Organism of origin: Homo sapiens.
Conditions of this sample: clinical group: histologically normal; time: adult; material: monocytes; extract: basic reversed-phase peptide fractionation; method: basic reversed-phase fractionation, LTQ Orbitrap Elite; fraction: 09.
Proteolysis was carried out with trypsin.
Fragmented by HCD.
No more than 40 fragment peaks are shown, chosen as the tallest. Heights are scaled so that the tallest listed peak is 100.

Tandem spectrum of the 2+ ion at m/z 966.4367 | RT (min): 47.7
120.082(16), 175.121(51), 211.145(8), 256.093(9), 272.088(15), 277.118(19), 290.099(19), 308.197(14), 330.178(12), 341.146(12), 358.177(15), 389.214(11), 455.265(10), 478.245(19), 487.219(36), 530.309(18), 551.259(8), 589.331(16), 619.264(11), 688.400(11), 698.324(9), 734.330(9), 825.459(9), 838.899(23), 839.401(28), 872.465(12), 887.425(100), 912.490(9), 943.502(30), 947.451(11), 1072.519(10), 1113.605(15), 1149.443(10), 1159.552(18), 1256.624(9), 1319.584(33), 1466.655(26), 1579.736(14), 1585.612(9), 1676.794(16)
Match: [+43.0058]-DPPLFC[+57.0215]SC[+57.0215]SHVTVVDR
Probability correct: 99%
PTMs: carbamylation on the N-terminus, carbamidomethylation on C6 and carbamidomethylation on C8
Source protein: STAM-binding protein (STAMBP, O95630)
Protein positions: 401-416
Protein's organism: Homo sapiens
Observed mass: 1930.859 Da
Order taken from the database: T12-V13, V14-D15
Fragment ions:
y15 2+: 887.425
y1: 175.121
y11: 1319.584
y14 2+ isotope: 839.401
y12: 1466.655
y14 2+: 838.899
y10: 1159.552
y14: 1676.794
imm F: 120.082
y5: 589.331
y13: 1579.736
internal PPL: 308.197
y6: 688.400
y3: 389.214
internal PPLF: 455.265
y9: 1072.519
b2: 256.093
y7: 825.459
y8: 912.490
internal PL: 211.145